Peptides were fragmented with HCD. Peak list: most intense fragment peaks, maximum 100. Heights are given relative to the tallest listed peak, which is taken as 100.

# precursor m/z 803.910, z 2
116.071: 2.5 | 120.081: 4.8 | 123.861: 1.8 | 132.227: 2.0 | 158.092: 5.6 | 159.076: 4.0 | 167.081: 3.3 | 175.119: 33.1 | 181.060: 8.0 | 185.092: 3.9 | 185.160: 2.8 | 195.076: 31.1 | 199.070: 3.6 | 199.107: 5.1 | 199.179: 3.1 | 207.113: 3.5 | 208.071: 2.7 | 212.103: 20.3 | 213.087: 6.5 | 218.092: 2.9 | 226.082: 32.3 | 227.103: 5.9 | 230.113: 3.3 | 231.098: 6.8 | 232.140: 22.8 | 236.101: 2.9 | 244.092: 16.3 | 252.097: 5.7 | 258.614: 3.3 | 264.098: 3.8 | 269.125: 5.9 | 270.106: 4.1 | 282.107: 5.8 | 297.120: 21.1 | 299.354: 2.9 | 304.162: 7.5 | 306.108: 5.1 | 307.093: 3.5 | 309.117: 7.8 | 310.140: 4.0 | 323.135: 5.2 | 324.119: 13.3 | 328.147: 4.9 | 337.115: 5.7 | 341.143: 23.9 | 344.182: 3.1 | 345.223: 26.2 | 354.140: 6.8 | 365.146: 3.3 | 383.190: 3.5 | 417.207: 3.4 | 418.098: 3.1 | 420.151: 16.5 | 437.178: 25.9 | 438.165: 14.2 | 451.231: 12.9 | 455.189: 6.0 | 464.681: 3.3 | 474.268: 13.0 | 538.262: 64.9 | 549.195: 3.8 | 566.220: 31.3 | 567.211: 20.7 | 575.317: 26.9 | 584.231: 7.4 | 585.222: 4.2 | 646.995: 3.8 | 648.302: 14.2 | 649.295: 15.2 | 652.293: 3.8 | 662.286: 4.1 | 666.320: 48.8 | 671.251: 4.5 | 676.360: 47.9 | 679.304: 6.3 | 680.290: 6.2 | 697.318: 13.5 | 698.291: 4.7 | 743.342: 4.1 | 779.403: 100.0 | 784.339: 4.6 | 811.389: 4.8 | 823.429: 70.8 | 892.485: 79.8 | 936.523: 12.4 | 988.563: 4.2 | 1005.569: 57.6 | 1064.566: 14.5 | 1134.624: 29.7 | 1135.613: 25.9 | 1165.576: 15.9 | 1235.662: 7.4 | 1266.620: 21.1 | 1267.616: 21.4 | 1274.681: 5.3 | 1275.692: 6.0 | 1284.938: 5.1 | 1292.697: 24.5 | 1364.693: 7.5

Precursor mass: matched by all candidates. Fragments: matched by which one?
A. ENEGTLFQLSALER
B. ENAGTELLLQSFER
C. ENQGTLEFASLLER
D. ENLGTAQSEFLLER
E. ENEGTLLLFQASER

The answer is B. Series b and y, matched ions: 4 for A, 11 for B, 4 for C, 3 for D and 3 for E.

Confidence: very high
Marked peaks: y1 at 175.119; y2 at 304.162; y3 at 451.231; y4 at 538.262; y5 at 666.320; y6 at 779.403; y7 at 892.485; y8 at 1005.569; y9 at 1134.624; y10 at 1235.662; b2 at 244.092; y1-17 at 158.092; y5-17 at 649.295; y11-18 at 1274.681; b2-18 at 226.082; b3-18 at 297.120; b4-18 at 354.140; b5-18 at 455.189; b6-18 at 584.231; b7-18 at 697.318; b8-17 at 811.389; internal GT at 159.076; internal AGT-18 at 212.103; internal TE-18 at 213.087; internal AGT at 230.113; internal TE at 231.098; internal TEL at 344.182; immonium F at 120.081; y11-18 M+1 at 1275.692